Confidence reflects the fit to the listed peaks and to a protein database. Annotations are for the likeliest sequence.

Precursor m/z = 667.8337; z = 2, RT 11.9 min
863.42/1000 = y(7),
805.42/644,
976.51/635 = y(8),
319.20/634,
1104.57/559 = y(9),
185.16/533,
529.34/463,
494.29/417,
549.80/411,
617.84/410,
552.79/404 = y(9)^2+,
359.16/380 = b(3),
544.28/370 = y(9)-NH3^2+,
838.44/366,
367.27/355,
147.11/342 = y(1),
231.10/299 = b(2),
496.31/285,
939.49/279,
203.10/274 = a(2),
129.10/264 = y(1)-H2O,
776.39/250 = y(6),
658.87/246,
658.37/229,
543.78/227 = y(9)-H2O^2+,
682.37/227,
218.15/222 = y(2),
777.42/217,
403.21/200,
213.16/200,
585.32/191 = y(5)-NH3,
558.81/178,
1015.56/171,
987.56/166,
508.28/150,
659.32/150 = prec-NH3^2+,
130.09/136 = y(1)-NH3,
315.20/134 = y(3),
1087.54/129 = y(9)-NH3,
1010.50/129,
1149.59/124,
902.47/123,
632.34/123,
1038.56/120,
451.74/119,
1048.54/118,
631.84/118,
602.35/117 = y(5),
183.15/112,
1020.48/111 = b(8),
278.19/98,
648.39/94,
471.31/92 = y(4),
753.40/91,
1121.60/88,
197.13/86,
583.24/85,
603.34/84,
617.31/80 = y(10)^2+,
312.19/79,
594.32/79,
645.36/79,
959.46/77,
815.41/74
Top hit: TEQLSC[+71.0371]MRPAK, probability 0.90
Calculated monoisotopic mass: 1333.6482 Da
Matched intensity: 42%
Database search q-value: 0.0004
Protein's organism: Homo sapiens
Neutral mass: 1333.653 Da
Order not fixed by the main ion series: none

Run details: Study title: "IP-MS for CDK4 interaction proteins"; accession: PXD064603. The sample derives from Homo sapiens. Flag immunoprecipitation-mass spectrometry was used to find proteins that interact with CDK4, seeking deubiquitinases that control CDK4 stability. HEK-293T cells were transfected with Flag-tagged CDK4 or an empty Flag vector and the anti-Flag pull-downs were compared. Conditions of this sample: strain: HEK-293T; material: cells; genotype: Flag empty vector; treatment: anti-Flag immunoprecipitation; time: 48 h after transfection; extract: Flag M2-agarose pull-down, SDS-PAGE. Proteins were subjected to digestion with trypsin. Instrument used: Orbitrap Fusion Lumos. Fragmentation used: HCD.